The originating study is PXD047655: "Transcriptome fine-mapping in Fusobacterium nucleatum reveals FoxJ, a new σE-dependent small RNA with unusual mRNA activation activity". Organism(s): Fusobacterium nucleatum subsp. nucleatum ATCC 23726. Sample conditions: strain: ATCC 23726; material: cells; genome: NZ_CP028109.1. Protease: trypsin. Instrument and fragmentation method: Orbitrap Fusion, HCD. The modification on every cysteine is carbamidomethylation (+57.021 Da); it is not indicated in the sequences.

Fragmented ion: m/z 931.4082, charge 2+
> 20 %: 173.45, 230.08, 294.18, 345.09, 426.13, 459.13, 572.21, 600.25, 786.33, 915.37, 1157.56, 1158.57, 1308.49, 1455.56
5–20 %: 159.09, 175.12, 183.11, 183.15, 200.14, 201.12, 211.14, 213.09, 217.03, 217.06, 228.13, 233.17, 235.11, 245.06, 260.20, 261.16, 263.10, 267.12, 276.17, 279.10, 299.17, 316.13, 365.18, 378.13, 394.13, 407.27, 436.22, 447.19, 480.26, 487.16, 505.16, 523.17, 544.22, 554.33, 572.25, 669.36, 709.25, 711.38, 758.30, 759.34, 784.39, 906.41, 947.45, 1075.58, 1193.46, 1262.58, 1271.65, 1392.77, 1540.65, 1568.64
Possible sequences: {"M[+15.9949]D[-18.0106]QNIWEYDDFIFK": "90%"}
Monoisotopic mass: 1860.8029 Da; Share of listed intensity explained: 58%; Backbone bonds with an ion: 10 of 13; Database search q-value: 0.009; Source protein: Leucine-rich repeat domain-containing protein (HMPREF0397_0753, D5RC18); Precursor neutral mass: 1860.802 Da
Peak assignments: 159.09 [Imm-W] | 200.14 [internal-NI-28] | 217.06 [a2] | 228.13 [internal-NI] | 233.17 [internal-FI-28] | 235.11 [internal-DF-28] | 245.06 [b2] | 261.16 [internal-FI] | 263.10 [internal-DF] | 276.17 [y2-18] | 279.10 [internal-YD] | 294.18 [y2] | 316.13 [internal-WE] | 378.13 [internal-DDF] | 394.13 [internal-YDD] | 407.27 [y3] | 487.16 [b4] | 523.17 [internal-EYDD] | 554.33 [y4] | 572.25 [a5] | 600.25 [b5] | 669.36 [y5] | 784.39 [y6] | 786.33 [b6] | 915.37 [b7] | 947.45 [y7] | 1193.46 [b9] | 1262.58 [y9] | 1308.49 [b10] | 1455.56 [b11] | 1540.65 [a12] | 1568.64 [b12]